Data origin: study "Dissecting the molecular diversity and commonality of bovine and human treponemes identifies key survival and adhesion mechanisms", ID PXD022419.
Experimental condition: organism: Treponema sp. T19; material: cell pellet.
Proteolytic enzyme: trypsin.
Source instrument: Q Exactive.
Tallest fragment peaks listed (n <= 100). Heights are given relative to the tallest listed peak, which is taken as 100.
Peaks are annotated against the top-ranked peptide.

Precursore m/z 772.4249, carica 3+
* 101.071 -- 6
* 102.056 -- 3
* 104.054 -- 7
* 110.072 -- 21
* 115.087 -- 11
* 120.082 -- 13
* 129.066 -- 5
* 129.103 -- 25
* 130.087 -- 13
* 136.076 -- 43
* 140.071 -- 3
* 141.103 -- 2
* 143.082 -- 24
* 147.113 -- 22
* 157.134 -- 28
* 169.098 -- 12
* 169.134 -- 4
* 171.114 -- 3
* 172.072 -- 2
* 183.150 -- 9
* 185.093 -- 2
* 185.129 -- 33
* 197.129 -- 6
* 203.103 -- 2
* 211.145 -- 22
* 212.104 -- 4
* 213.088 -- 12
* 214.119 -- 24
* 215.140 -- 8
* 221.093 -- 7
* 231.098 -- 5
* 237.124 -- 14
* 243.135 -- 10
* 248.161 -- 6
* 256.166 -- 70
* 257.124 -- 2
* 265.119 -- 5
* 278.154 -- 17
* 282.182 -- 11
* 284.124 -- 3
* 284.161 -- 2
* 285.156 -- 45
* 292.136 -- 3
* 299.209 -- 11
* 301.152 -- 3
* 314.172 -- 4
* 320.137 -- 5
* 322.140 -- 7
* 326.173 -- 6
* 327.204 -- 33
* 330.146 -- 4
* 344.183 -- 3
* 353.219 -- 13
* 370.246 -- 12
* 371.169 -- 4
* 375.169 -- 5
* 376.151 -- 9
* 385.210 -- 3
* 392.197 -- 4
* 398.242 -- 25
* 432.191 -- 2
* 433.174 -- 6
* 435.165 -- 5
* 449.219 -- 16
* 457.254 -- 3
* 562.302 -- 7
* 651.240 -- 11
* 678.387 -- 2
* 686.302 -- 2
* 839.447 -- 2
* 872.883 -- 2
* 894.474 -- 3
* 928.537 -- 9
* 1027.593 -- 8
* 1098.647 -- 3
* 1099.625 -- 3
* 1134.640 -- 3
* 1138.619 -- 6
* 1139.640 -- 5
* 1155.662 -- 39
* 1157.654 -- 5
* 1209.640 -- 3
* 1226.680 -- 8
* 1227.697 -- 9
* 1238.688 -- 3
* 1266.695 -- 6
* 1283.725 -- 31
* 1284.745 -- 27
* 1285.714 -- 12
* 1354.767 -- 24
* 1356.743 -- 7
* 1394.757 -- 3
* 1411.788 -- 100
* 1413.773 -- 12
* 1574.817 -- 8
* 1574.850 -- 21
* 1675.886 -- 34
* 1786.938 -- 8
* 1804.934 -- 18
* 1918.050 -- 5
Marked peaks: 101.071 internal GA-CO, 102.056 E immonium, 104.054 M immonium, 115.087 a2, 129.066 internal GA, 129.103 y1-H2O, 130.087 y1-NH3, 136.076 Y immonium, 143.082 b2, 147.113 y1, 157.134 internal AI-CO, 171.114 internal AV, 172.072 internal GN, 183.150 internal PI-CO, 185.129 internal AI, 203.103 internal ET-CO, 211.145 internal PI, 213.088 internal ET-H2O, 215.140 internal IE-CO, 221.093 internal YG, 231.098 internal ET, 237.124 internal TY-CO, 243.135 internal IE, 256.166 b3, 257.124 internal GAGA, 265.119 internal TY, 278.154 y2, 285.156 internal IGN, 299.209 a4, 314.172 internal AIE, 322.140 internal TYG, 326.173 internal IET-H2O, 327.204 b4, 344.183 internal IET, 370.246 a5, 375.169 y3-NH3, 385.210 internal AAIE, 392.197 y3, 398.242 b5, 432.191 y4-NH3, 449.219 y4, 562.302 y5, 928.537 y8, 1098.647 y10, 1155.662 y11, 1266.695 y13-NH3, 1283.725 y13, 1354.767 y14, 1394.757 y15-NH3, 1411.788 y15, 1574.850 y16, 1675.886 y17, 1786.938 y18-H2O, 1804.934 y18, 1918.050 y19
Putative peptide: AAIAAIETYGAGAGAVRPIIGNMK - confident, 99%
Modified residues: none | Formula: C102H171N29O30S | Calculated monoisotopic mass: 2314.2467 Da | Mass error: +2.6 ppm | Intensity explained: 74% | Bond coverage: 18 of 23 | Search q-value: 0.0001 | Source protein: 8-amino-7-ketopelargonate synthase (HMPREF9195_00876, A0AA87NRD8) | Location: 64-87 | Residues whose order the peaks leave open: G12-A13, A15-V16, R17-I19